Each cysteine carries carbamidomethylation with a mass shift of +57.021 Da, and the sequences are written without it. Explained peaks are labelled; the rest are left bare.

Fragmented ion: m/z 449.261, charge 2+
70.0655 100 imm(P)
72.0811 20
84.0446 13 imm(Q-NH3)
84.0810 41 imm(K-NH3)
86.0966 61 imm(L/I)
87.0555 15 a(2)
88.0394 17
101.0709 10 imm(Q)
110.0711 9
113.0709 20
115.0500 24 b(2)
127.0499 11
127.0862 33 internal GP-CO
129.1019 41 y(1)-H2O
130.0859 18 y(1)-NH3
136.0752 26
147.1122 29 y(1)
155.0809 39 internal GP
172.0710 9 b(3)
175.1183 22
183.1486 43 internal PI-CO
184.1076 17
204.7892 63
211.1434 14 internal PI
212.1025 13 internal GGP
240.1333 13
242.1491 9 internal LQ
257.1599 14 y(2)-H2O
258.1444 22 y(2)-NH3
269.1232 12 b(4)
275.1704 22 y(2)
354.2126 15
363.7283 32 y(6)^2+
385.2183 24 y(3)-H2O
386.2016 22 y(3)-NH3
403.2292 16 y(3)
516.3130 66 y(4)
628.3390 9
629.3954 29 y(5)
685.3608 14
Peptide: GGGPILQQK, very strong
PTMs: none
Elemental formula: C39H68N12O12
Calculated mass: 896.5080 Da
Intensity explained: 75%
Bonds covered: 7 of 8
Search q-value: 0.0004
Protein: Protein phosphatase 1 regulatory subunit 3A (Ppp1r3a, Q99MR9)
Residues: 959-967
Protein's organism: Mus musculus
Observed mass: 896.507 Da

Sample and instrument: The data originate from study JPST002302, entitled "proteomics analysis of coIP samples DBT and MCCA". Sample origin: Mus musculus. Recorded for this sample: genotype: wild type; treatment: IgG control pull-down. Proteolytic enzyme: trypsin. Instrument: Q Exactive, HCD.